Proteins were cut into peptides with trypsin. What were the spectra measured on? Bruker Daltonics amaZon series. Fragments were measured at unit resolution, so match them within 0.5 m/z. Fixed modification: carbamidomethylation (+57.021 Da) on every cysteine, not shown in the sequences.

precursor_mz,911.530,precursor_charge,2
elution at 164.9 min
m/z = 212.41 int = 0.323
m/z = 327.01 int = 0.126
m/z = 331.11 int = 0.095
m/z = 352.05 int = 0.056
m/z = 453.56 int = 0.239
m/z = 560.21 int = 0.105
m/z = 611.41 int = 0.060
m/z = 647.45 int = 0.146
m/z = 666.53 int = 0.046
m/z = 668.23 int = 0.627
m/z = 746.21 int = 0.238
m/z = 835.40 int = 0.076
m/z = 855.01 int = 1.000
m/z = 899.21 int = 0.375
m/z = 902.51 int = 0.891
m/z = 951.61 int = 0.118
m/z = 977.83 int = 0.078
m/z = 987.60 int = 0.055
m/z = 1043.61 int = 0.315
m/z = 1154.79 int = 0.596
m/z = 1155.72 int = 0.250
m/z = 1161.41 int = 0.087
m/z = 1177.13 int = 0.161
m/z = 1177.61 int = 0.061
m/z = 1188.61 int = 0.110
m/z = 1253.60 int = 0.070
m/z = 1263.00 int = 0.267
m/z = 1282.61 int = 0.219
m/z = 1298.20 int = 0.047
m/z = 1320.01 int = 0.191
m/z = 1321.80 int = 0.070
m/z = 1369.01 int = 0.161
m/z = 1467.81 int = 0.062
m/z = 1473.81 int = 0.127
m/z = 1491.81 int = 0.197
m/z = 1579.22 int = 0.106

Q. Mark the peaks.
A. 331.11 [y3 +SPK], 560.21 [y6 +GTA], 746.21 [y7 +W], 1154.79 [y11], 1253.60 [y12 +V], 1369.01 [y13 +D], 1467.81 [y14 +V], 668.23 [b7], 977.83 [b10 +PVI], 1263.00 [b12 +VW], 1320.01 [b13 +G], 1491.81 [b15 +TA], 1579.22 [b16 +S], 1473.81 [b15-H2O], 902.51 [parent-H2O^2+], 1155.72 [y11 iso1]

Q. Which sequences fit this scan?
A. VLAAVDVPVIVWGTASPK 99%

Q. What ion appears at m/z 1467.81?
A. m/z 1467.81 = y14; the last 14 residues (VDVPVIVWGTASPK), charge 1+.